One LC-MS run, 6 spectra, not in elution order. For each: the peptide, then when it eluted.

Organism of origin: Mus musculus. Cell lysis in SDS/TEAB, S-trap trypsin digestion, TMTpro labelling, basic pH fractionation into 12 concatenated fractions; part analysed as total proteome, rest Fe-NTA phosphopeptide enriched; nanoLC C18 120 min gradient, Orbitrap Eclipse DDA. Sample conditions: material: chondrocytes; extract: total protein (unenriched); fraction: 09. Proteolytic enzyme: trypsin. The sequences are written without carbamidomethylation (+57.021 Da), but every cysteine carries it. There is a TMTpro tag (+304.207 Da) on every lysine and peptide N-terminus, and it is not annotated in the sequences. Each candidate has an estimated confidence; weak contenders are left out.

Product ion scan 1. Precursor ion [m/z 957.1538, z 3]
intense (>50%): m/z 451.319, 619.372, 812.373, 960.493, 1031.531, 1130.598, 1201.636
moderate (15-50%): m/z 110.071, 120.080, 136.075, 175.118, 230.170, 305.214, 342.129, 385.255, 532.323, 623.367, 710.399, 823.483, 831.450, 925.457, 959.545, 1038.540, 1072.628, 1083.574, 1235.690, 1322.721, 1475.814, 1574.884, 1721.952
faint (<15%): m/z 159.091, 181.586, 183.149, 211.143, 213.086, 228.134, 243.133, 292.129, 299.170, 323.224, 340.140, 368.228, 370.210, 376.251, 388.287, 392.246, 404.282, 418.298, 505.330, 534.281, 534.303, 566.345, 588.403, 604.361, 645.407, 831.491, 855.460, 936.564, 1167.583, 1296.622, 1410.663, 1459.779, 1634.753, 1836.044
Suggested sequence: DNYDLLEENHSYIQWLFPLR
Confidence: 0.99
Not ruled out: none
Identified fragments: 110.071 is H immonium | 120.080 is F immonium | 136.075 is Y immonium | 159.091 is W immonium | 175.118 is y1 | 305.214 is cleaved tag | 368.228 is y3-NH3 | 385.255 is y3 | 392.246 is a1 | 532.323 is y4 | 534.281 is b2 | 645.407 is y5 | 812.373 is b4 | 831.491 is y6 | 925.457 is b5 | 959.545 is y7 | 1038.540 is b6 | 1072.628 is y8 | 1167.583 is b7 | 1235.690 is y9 | 1296.622 is b8 | 1322.721 is y10 | 1410.663 is b9 | 1459.779 is y11 | 1634.753 is b11
Looks chimeric with: SINPDEAVAYGAAVQAAILSGDK, 3+, precursor 956.86. Ions: 451.319 is y1 | 505.330 is b2 | 566.345 is y2 | 619.372 is b3 | 623.367 is y3 | 710.399 is y4 | 823.483 is y5 | 831.450 is b5 | 936.564 is y6 | 960.493 is b6 | 1031.531 is b7 | 1130.598 is b8 | 1201.636 is b9
Recorded at 122.5 min

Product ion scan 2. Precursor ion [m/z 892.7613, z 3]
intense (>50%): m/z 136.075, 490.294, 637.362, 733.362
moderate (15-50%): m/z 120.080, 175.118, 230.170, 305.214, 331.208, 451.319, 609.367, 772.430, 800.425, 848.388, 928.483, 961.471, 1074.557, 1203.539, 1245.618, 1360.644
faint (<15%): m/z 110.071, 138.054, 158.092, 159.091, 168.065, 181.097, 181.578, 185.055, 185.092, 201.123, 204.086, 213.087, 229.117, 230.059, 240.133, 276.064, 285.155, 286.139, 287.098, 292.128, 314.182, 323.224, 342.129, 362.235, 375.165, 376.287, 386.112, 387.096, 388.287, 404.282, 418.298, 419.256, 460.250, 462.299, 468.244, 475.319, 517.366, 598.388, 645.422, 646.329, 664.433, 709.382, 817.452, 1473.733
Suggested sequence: GQFYQCDLDGNLLDSWEGVR
Confidence: 0.99
Not ruled out: none
Identified fragments: 120.080 is F immonium | 136.075 is Y immonium | 158.092 is y1-NH3 | 159.091 is W immonium | 175.118 is y1 | 201.123 is int. DL-CO | 229.117 is int. DL | 276.064 is int. CD | 285.155 is int. GNL | 286.139 is int. LDG | 287.098 is int. DGN | 292.128 is int. YQ | 305.214 is cleaved tag | 314.182 is y3-NH3 | 331.208 is y3 | 362.235 is b1 | 460.250 is y4 | 462.299 is a2 | 490.294 is b2 | 609.367 is a3 | 637.362 is b3 | 646.329 is y5 | 733.362 is y6 | 772.430 is a4 | 800.425 is b4 | 848.388 is y7 | 928.483 is b5 | 961.471 is y8 | 1074.557 is y9 | 1203.539 is b7 | 1245.618 is y11 | 1360.644 is y12 | 1473.733 is y13
Recorded at 109.7 min

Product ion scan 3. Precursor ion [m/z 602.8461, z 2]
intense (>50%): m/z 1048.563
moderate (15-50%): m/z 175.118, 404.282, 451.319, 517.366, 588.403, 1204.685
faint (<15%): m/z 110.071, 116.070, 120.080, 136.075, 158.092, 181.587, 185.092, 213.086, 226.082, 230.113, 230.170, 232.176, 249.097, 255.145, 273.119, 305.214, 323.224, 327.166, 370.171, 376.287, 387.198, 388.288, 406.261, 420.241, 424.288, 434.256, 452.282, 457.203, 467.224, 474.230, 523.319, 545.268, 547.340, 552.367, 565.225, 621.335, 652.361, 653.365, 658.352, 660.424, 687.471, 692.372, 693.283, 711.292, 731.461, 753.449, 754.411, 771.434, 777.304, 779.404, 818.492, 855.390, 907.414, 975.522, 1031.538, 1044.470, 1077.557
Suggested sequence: EILASPDR
Confidence: 0.99
Not ruled out: none
Identified fragments: 158.092 is y1-NH3 | 175.118 is y1 | 273.119 is y2-NH3 | 305.214 is cleaved tag | 370.171 is y3-NH3 | 387.198 is y3 | 406.261 is a1 | 434.256 is b1 | 457.203 is y4-NH3 | 474.230 is y4 | 545.268 is y5 | 547.340 is b2 | 658.352 is y6 | 660.424 is b3 | 731.461 is b4 | 754.411 is y7-NH3 | 771.434 is y7 | 818.492 is b5 | 1204.685 is precursor
Recorded at 56.7 min

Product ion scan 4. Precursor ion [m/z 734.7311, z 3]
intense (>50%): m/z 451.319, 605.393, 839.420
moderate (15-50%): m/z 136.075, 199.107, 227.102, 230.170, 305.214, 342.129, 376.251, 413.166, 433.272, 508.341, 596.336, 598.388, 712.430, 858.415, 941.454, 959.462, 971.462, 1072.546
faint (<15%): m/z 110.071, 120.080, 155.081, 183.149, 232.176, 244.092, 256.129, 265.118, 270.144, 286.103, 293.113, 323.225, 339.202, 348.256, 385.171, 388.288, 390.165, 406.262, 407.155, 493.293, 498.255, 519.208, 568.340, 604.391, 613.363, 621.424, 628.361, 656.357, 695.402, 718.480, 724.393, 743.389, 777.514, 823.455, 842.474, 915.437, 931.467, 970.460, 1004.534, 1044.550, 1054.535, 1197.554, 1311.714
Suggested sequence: TSYSDTIPEDALPGK
Confidence: 0.99
Not ruled out: none
Identified fragments: 136.075 is Y immonium | 155.081 is int. PG | 199.107 is int. PE-CO | 227.102 is int. PE | 305.214 is cleaved tag | 339.202 is int. ALPG | 342.129 is int. PED | 406.262 is b1 | 413.166 is int. PEDA | 451.319 is y1 | 493.293 is b2 | 508.341 is y2 | 605.393 is y3 | 613.363 is y9-H2O²⁺ | 628.361 is a3 | 656.357 is b3 | 718.480 is y4 | 743.389 is b4 | 858.415 is b5 | 931.467 is a6 | 941.454 is b6-H2O | 959.462 is b6 | 1044.550 is a7 | 1054.535 is b7-H2O | 1072.546 is b7
Looks chimeric with: AGYQDMPEYENFK, 3+, precursor 734.03. Ions: 433.272 is b2 | 596.336 is b3 | 598.388 is y2 | 712.430 is y3 | 724.393 is b4 | 839.420 is b5 | 970.460 is b6 | 1004.534 is y5
Recorded at 81.7 min

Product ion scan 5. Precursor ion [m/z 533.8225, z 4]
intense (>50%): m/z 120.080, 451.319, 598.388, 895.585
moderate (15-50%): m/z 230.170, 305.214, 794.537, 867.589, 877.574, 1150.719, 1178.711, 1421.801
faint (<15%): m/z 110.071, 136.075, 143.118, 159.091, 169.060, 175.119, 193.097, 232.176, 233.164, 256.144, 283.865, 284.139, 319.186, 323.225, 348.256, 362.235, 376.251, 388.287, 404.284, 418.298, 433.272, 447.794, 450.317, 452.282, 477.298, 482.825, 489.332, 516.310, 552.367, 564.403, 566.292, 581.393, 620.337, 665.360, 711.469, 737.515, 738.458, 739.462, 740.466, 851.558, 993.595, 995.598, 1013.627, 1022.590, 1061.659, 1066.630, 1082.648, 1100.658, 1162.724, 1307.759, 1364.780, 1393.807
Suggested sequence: KGTPWEGGLFK
Confidence: 0.99
Not ruled out: none
Identified fragments: 120.080 is F immonium | 159.091 is W immonium | 256.144 is int. PW-CO | 284.139 is int. PW | 305.214 is cleaved tag | 451.319 is y1 | 598.388 is y2 | 711.469 is y3 | 737.515 is b1 | 794.537 is b2 | 867.589 is a3 | 877.574 is b3-H2O | 895.585 is b3 | 1066.630 is precursor²⁺ | 1150.719 is a5 | 1178.711 is b5 | 1307.759 is b6 | 1364.780 is b7 | 1393.807 is a8 | 1421.801 is b8
Recorded at 89.2 min

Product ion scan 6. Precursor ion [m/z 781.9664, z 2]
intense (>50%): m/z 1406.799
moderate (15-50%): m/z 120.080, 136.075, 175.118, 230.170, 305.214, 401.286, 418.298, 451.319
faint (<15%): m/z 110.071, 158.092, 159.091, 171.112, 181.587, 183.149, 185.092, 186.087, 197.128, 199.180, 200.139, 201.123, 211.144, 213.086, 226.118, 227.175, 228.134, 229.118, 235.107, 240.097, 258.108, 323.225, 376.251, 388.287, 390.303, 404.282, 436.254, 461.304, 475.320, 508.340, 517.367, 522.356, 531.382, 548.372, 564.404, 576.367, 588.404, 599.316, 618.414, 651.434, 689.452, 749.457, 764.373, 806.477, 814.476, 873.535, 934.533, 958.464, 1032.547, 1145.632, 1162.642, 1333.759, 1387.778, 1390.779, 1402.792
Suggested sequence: LLSMGQLDLLR
Confidence: 0.99
Not ruled out: none
Identified fragments: 158.092 is y1-NH3 | 175.118 is y1 | 305.214 is cleaved tag | 390.303 is a1 | 401.286 is y3 | 418.298 is b1 | 531.382 is b2 | 618.414 is b3 | 749.457 is b4 | 806.477 is b5 | 814.476 is y7 | 934.533 is b6 | 1032.547 is y9 | 1145.632 is y10 | 1162.642 is b8
Recorded at 116.0 min